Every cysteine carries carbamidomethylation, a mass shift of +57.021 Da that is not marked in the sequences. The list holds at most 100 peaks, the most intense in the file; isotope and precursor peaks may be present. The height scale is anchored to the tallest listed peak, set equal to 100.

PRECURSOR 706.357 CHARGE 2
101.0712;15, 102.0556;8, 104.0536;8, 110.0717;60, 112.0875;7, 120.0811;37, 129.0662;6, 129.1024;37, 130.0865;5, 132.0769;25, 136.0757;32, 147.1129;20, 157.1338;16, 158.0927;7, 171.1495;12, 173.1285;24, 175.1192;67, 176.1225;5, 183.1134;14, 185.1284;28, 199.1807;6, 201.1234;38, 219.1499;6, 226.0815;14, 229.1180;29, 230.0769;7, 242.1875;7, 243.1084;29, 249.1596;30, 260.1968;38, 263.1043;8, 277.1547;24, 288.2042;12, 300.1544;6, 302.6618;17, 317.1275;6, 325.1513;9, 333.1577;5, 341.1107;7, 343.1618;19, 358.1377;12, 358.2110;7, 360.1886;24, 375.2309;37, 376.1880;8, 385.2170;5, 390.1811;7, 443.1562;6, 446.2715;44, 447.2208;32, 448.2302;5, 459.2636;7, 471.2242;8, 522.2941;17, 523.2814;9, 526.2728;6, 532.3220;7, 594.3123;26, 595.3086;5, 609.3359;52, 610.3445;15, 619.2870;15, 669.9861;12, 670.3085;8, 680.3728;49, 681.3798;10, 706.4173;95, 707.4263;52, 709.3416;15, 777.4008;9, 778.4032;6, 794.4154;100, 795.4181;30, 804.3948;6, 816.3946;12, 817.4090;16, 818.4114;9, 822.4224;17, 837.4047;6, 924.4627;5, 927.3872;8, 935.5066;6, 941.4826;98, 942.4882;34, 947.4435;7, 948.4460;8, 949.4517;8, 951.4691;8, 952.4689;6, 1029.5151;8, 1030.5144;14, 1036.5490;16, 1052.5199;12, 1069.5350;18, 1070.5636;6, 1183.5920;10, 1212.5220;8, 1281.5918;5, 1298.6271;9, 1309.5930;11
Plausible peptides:
1. LDNQFNAYASIR, probability 0.90
Matched intensity: 47%; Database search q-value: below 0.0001; Neutral mass: 1410.699 Da
Peak annotations:
imm Q	101.07
imm R-NH3	112.09
imm F	120.08
imm Y	136.08
y1-NH3	158.09
y1	175.12
y1 isotope	176.12
a2	201.12
b2	229.12
internal-DN	230.08
internal-NQ	243.11
y2	288.20
b3-H2O	325.15
internal-FNA	333.16
b3	343.16
internal-DNQ	358.14
y3-NH3	358.21
y3	375.23
y4	446.27
b4	471.22
y9-H2O++	526.27
y5	609.34
y5 isotope	610.34
y6	680.37
y6 isotope	681.38
y7	794.42
y7 isotope	795.42
y8-NH3	924.46
y8	941.48
y8 isotope	942.49
y9-NH3	1052.52
y9	1069.54
y10	1183.59
y11-NH3	1281.59
y11	1298.63

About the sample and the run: Taxonomy: Echinococcus multilocularis. Experimental condition: material: metacestode vesicle tissue; method: nanoLC C18, Q Exactive, data-dependent label-free. Proteolysis: trypsin. Peptide fragmentation: HCD.